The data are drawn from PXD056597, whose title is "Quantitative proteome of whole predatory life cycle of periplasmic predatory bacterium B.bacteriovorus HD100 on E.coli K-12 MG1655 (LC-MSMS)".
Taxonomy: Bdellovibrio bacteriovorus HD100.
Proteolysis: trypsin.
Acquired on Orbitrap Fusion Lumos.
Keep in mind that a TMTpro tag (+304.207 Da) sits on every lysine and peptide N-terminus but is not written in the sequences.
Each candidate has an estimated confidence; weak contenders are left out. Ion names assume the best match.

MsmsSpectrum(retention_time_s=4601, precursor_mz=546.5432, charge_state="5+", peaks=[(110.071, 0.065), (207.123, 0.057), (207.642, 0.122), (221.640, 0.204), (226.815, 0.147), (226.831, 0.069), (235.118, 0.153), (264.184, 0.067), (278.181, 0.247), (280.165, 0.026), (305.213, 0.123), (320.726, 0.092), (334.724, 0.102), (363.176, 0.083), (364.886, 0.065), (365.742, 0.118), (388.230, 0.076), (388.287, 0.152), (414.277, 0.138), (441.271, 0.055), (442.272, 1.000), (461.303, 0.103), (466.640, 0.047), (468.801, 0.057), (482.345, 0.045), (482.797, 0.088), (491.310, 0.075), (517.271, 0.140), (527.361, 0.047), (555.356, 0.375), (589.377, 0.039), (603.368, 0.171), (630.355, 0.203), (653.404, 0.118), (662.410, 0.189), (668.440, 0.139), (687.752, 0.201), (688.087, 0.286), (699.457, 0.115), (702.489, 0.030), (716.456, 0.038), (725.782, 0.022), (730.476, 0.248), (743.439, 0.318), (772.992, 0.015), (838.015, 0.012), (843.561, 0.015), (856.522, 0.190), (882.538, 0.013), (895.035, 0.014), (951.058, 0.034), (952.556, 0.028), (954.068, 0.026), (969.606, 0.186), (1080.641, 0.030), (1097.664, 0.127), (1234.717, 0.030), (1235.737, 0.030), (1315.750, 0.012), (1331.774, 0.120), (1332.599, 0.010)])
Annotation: 110.07: imm. H; 207.12: int PH-CO; 221.64: b1++; 235.12: int PH; 278.18: b2++; 305.21: cleaved tag; 334.72: b3++; 363.18: int PHQ; 388.23: y3; 414.28: a1; 442.27: b1; 466.64: b7+++; 517.27: y4; 527.36: a2; 555.36: b2; 630.36: y5; 668.44: b3; 687.75: y15+++; 688.09: y15+++ iso1; 699.46: b7++; 730.48: int PSLK; 743.44: y6; 856.52: y7; 882.54: y12++; 969.61: y8; 1080.64: y9-NH3; 1097.66: y9; 1234.72: y10; 1331.77: y11
Candidate peptides:
1. HLLPSLKPHQLILLENVR: almost certain
Monoisotopic mass: 2727.6773 Da
From protein: Phosphoglycerate kinase (pgk, P62410)
Residues: 106-123
Species: Bdellovibrio bacteriovorus
Precursor neutral mass: 2727.680 Da
Residues the ladder does not order: P4-L6, N16-R18